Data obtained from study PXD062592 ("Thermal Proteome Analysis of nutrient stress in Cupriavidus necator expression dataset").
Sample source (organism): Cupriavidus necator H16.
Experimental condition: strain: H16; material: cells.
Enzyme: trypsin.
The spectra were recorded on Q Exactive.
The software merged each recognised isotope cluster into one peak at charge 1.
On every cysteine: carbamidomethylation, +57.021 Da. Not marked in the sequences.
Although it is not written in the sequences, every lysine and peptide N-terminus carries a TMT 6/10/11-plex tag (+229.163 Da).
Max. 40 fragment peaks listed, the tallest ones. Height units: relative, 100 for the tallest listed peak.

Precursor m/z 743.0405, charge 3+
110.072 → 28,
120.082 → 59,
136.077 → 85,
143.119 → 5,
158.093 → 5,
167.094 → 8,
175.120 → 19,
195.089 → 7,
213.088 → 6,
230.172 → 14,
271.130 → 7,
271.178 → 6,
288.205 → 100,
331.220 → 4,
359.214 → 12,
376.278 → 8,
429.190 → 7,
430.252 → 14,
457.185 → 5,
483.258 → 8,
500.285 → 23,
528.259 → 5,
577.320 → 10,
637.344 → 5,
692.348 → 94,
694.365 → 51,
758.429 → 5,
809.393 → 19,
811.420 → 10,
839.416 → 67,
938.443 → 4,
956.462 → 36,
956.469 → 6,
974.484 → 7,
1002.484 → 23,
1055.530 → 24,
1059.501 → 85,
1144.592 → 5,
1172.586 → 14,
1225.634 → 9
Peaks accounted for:
immonium H 110.072
immonium F 120.082
immonium Y 136.077
y1-NH3 158.093
int(GH-CO) 167.094
y1 175.120
int(GH) 195.089
int(PD) 213.088
cleaved tag 230.172
y2-NH3 271.178
y2 288.205
a1 331.220
b1 359.214
b2 430.252
int(FDGH) 457.185
y4-NH3 483.258
y4 500.285
b3 577.320
y5 637.344
b4 692.348
y6 694.365
y7 809.393
a5 811.420
b5 839.416
y8-H2O 938.443
y8 956.462
a6 974.484
b6 1002.484
y9 1055.530
b7 1059.501
a8 1144.592
b8 1172.586
y11 1225.634
Peptide candidates:
- EAFDFYGIVFDGHPDLR [0.99]
PTMs: only the fixed ones
Error: +2.2 ppm
Bond coverage: 15 of 16
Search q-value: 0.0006
Protein: NADH-quinone oxidoreductase subunit C (nuoC, Q0KCS8)
Position in protein: 122-138
Organism: Cupriavidus necator
Order not shown by the fragments: P14-D15